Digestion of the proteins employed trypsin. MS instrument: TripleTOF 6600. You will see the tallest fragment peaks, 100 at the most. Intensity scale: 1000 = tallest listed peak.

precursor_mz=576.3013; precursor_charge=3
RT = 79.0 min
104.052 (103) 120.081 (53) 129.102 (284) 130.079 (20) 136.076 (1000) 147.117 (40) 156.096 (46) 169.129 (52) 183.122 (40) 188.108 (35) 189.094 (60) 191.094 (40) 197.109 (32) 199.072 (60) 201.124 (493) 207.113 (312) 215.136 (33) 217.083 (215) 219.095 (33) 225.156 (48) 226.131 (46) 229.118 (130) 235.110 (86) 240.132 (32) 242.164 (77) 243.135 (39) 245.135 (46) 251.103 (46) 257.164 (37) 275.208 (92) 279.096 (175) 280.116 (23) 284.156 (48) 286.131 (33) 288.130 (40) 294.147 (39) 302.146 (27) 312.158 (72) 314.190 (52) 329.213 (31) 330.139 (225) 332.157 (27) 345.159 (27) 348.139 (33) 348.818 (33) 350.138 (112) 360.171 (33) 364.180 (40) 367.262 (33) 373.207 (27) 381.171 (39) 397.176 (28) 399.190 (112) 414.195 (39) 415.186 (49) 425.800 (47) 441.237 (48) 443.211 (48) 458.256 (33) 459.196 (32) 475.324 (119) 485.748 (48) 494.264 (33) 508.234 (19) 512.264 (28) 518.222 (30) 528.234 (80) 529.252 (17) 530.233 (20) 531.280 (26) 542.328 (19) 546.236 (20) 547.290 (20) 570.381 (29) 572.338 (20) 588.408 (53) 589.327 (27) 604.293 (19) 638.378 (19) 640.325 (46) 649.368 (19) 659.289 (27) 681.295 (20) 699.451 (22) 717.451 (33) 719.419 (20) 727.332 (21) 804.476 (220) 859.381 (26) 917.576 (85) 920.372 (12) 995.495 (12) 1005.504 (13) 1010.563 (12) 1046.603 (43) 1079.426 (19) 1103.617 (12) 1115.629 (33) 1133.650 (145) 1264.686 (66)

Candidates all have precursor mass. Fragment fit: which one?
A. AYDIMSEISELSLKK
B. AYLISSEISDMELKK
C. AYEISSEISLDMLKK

A, peptide AYDIMSEISELSLKK. b and y ions that find a matching peak: 12 for A, 2 for B and 2 for C.

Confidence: 99%
Peak labels:
- y2, 275.208
- y4, 475.324
- y5, 588.408
- y6, 717.451
- y7, 804.476
- y8, 917.576
- y9, 1046.603
- y10, 1133.650
- y11, 1264.686
- b2, 235.110
- b3, 350.138
- b6, 681.295
- y1-H2O, 129.102
- y6-H2O, 699.451
- y10-H2O, 1115.629
- a2, 207.113
- immonium M, 104.052
- immonium Y, 136.076